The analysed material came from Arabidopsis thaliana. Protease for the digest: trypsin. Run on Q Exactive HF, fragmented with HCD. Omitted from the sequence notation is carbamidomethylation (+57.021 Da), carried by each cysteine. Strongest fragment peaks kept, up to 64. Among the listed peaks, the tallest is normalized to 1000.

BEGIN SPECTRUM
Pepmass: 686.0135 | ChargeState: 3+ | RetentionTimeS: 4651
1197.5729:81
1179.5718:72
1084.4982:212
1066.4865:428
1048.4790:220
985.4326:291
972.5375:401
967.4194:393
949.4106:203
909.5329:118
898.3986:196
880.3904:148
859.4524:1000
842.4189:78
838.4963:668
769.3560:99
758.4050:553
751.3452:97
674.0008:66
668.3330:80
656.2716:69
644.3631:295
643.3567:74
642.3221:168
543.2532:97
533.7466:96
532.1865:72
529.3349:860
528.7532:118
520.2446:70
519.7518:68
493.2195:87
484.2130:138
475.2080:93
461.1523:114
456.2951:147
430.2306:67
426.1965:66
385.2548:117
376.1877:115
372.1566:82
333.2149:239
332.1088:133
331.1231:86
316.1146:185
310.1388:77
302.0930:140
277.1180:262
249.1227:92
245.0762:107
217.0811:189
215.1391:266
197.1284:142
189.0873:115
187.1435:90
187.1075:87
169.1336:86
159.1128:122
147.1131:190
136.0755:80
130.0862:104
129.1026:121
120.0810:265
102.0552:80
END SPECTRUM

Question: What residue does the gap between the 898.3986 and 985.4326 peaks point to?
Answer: Difference 87.0340, in line with serine (S) (residue mass 87.0320).

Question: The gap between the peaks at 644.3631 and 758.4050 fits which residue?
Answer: Gap 114.0419: asparagine (N), residue mass 114.0429.

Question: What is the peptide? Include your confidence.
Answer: ELM(ox)EHLESVLTNDPVSVK
Confidence in the match: 99%

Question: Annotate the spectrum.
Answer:
* 147.1131 = y1
* 333.2149 = y3
* 529.3349 = y5
* 644.3631 = y6
* 758.4050 = y7
* 859.4524 = y8
* 430.2306 = y8 2+
* 972.5375 = y9
* 656.2716 = b5
* 769.3560 = b6
* 898.3986 = b7
* 985.4326 = b8
* 493.2195 = b8 2+
* 1084.4982 = b9
* 1197.5729 = b10
* 129.1026 = y1-H2O
* 130.0862 = y1-NH3
* 842.4189 = y8-NH3
* 372.1566 = b3-H2O
* 751.3452 = b6-H2O
* 880.3904 = b7-H2O
* 967.4194 = b8-H2O
* 484.2130 = b8-H2O 2+
* 1066.4865 = b9-H2O
* 533.7466 = b9-H2O 2+
* 1179.5718 = b10-H2O
* 102.0552 = a1
* 215.1391 = a2
* 159.1128 = internal SV-CO
* 169.1336 = internal PV-CO
* 187.1075 = internal SV
* 197.1284 = internal PV
* 331.1231 = internal TND
* 426.1965 = internal NDPV
Looks chimeric with: SEDEAPVWAPLR, 2+, precursor 685.34. Ions: b2 217.0811, b3 332.1088, y3 385.2548, y4 456.2951, b4 461.1523, b5 532.1865, y7 838.4963, y8 909.5329